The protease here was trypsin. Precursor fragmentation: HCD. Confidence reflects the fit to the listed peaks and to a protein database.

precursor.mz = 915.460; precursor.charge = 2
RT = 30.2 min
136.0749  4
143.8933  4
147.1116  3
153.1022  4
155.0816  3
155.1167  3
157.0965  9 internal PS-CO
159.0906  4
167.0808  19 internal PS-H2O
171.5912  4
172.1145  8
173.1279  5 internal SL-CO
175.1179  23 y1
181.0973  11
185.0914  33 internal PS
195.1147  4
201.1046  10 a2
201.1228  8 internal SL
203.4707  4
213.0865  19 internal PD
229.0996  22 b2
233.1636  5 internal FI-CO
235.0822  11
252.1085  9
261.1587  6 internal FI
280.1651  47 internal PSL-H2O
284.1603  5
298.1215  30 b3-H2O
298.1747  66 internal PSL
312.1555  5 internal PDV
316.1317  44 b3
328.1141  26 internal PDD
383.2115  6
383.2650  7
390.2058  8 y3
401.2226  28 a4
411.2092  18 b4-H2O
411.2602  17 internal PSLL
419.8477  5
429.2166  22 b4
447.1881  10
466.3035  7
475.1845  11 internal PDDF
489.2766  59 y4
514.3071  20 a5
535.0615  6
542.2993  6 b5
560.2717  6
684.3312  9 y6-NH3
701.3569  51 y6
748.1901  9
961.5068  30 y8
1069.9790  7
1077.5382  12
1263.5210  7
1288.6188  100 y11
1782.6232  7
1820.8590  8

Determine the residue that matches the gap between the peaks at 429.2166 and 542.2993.
Peak-to-peak difference 113.0827; matches leucine or isoleucine (L/I), residue mass 113.0841.

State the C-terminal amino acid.
The residue is arginine (R).

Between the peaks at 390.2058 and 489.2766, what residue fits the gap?
The step is 99.0708; valine (V) has residue mass 99.0684 and matches it.

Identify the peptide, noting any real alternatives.
MPSLLPDDFIPDVNTR, 99%

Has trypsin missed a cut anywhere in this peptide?
Missed cleavages: none.

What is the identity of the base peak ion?
The annotation at m/z 1288.6188 is y11, which stands for the last 11 residues (PDDFIPDVNTR), charge 1+.

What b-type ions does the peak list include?
b2, b3, b4 and b5.